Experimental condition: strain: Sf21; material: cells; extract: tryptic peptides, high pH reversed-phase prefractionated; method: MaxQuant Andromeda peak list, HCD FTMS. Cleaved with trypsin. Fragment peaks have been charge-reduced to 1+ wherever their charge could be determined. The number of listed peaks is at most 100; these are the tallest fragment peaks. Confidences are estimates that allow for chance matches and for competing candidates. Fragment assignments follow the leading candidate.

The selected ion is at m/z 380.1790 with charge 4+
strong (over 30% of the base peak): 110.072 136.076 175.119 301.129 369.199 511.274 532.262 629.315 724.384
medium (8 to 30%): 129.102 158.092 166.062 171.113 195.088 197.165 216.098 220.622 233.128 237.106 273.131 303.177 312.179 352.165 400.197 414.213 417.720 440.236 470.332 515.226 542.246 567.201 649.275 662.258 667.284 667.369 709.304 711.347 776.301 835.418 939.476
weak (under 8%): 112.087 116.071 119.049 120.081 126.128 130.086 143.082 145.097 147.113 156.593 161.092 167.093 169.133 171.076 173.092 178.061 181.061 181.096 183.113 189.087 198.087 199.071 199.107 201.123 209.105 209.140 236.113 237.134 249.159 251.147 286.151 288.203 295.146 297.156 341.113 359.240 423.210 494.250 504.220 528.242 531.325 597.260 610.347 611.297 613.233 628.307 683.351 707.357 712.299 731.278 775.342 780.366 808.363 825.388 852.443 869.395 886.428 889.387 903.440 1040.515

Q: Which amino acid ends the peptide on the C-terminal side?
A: Arginine (R)

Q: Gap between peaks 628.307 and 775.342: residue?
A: A residue mass of 147.035, that of methionine (M) with oxidation, matches the observed gap of 147.035.

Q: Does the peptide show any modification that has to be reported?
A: Yes, as follows: oxidation on M6.

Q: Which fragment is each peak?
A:
m/z 175.119: y1
m/z 312.179: y2
m/z 156.593: y2²⁺
m/z 369.199: y3
m/z 532.262: y4
m/z 629.315: y5
m/z 414.213: b3
m/z 628.307: b5
m/z 775.342: b6
m/z 889.387: b7
m/z 158.092: y1-NH3
m/z 711.347: b6-CH4SO
m/z 825.388: b7-CH4SO
m/z 249.159: a2
m/z 400.197: int(YHV)
m/z 515.226: int(YHVD)
m/z 110.072: imm. H
m/z 112.087: imm. R-NH3
m/z 136.076: imm. Y

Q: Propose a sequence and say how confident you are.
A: LYHVDM[Oxidation]NPYGHR
Reliability: firm

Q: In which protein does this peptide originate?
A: Pyrimidodiazepine synthase-like (LOC118278732, A0A9R0DI83, Spodoptera frugiperda), residues 23 to 34 (shared; other genes: 4).

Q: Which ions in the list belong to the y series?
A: y1, y2, y3, y4 and y5.

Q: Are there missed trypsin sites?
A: Missed sites: 0.

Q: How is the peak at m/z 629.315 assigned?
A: The ion y5 accounts for m/z 629.315: the last 5 residues (PYGHR), charge 1+.